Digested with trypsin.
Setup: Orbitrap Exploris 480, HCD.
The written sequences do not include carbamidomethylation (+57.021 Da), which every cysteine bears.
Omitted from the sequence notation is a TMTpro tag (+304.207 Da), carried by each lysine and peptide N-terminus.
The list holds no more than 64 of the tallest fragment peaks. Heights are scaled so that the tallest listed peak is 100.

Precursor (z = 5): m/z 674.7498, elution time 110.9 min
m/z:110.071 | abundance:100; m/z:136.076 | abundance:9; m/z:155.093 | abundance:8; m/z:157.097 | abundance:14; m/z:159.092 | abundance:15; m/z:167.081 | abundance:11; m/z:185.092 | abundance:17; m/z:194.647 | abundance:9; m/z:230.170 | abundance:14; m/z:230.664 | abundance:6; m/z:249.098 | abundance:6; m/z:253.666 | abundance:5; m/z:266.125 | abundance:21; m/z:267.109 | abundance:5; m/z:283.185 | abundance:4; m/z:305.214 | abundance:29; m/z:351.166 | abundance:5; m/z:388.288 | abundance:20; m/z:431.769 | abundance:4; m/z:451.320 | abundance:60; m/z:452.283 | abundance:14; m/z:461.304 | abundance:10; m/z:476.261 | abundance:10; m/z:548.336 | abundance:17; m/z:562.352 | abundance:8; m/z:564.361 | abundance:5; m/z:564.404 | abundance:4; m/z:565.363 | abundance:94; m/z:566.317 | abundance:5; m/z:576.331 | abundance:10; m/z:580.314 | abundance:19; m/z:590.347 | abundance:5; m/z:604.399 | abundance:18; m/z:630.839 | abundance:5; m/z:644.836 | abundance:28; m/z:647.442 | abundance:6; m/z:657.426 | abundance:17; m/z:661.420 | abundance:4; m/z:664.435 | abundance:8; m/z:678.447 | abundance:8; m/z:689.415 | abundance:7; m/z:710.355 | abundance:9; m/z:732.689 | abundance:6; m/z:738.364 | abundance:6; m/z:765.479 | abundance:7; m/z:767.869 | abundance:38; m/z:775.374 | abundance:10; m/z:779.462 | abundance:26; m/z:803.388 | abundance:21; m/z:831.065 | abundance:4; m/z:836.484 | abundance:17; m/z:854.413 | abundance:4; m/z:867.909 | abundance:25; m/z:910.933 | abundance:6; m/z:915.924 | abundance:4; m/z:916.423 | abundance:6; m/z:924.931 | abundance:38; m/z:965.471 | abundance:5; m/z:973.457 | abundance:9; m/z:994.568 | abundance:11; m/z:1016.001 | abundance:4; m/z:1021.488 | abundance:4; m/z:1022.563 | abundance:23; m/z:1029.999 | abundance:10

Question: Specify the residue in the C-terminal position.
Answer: Lysine (K)

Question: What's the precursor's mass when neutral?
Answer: Multiplying (m/z − 1.00728) by 5 gives a neutral mass of 3368.713 Da.

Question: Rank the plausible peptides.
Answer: FIVDGWHEMDAENPLHQPSPSLNK
Match probability: 0.99
Next best: -

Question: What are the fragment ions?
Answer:
imm(H)	110.07
int(PS-CO)	157.10
imm(W)	159.09
int(PS-H2O)	167.08
int(PS)	185.09
int(HE-H2O)	249.10
int(HQ)	266.13
int(HE)	267.11
y2^2	283.19
whole tag	305.21
y5^2	431.77
y1	451.32
b1	452.28
int(PLHQ)	476.26
y2-NH3	548.34
b2	565.36
b7^2	580.31
b8^2	644.84
y3-NH3	661.42
b3	664.44
y3	678.45
b9^2	710.36
b16^3	732.69
y4	765.48
b10^2	767.87
b17^3	775.37
b4	779.46
b11^2	803.39
b5	836.48
b12^2	867.91
b13-H2O^2	915.92
b13-NH3^2	916.42
b13^2	924.93
b14^2	973.46
a6	994.57
b15-NH3^2	1021.49
b6	1022.56
b15^2	1030.00

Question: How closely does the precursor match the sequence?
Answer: Error in ppm: +0.5 (calculated m/z 674.7495).